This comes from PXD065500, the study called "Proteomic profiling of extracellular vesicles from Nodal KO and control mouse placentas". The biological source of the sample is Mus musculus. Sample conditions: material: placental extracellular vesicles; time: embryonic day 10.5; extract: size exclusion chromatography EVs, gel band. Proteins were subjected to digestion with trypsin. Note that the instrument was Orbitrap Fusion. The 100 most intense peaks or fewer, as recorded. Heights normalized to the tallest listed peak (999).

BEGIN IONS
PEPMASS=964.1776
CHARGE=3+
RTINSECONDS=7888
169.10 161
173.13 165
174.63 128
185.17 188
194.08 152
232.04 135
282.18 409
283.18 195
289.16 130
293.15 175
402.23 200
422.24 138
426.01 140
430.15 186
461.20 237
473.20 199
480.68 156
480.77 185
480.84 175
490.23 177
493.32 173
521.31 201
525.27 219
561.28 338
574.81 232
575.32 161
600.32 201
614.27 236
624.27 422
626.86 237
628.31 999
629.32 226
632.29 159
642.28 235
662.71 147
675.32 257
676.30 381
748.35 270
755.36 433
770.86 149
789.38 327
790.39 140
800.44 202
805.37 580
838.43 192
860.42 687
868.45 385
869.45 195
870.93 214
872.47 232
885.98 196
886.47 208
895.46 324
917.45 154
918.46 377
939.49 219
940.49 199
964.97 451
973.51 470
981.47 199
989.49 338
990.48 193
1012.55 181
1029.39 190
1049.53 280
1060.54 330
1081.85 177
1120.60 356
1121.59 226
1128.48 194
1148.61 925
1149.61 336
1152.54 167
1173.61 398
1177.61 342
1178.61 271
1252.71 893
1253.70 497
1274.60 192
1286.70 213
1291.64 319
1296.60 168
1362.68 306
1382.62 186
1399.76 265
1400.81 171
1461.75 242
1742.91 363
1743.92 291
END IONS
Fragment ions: 289.16 is y(2) +NR, 490.23 is y(4) +SN, 561.28 is y(5) +A, 676.30 is y(6) +D, 789.38 is y(7) +L, 860.42 is y(8) +A, 973.51 is y(9) +L, 1120.60 is y(10) +F, 1177.61 is y(11) +G, 1291.64 is y(12) +N, 1362.68 is y(13) +A, 1461.75 is y(14) +V, 1742.91 is y(17) +PAL, 628.31 is b(6), 838.43 is b(8) +PL, 895.46 is b(9) +G, 1049.53 is b(11) +PG, 525.27 is b(11)^2, 1148.61 is b(12) +V, 574.81 is b(12)^2, 800.44 is b(17)^2, 885.98 is b(19)^2 +NG, 473.20 is y(4)-NH3, 1274.60 is y(12)-NH3, 600.32 is a(6), 169.10 is PA internal, 282.18 is PAL internal, 422.24 is PLGPG internal, 521.31 is PLGPGV internal, 575.32 is b(12)^2 isotope, 629.32 is b(6) isotope, 790.39 is y(7) isotope, 886.47 is b(19)^2 isotope, 1121.59 is y(10) isotope, 1149.61 is b(12) isotope, 1178.61 is y(11) isotope, 1743.92 is y(17) isotope
Suggested sequence: DRGEAVPLGPGVPALVANGFLALDASNNR, 99%
Mods: none; Elemental formula: C126H204N38O40; Monoisotopic mass: 2889.5097 Da; Intensity explained: 47%; Cleavages seen: 17 of 28; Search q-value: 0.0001